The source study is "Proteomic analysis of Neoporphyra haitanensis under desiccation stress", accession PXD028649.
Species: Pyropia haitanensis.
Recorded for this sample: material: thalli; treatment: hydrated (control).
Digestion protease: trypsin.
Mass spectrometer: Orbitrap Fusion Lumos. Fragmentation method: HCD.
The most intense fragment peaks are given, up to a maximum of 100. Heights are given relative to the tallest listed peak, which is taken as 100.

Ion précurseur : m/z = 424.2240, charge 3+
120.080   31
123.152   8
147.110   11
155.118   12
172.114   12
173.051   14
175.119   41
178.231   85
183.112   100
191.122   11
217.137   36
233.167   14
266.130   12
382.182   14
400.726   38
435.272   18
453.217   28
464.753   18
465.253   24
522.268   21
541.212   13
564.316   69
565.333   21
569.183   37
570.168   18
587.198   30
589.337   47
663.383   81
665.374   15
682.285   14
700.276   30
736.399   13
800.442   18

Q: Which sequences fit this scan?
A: QVDGAHVEFLR 0.99

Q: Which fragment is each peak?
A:
y1 +R 175.119
y3 +FL 435.272
y4 +E 564.316
y5 +V 663.383
y6 +H 800.442
y6^2+ 400.726
y8^2+ +GA 464.753
y9^2+ +D 522.268
immonium F 120.080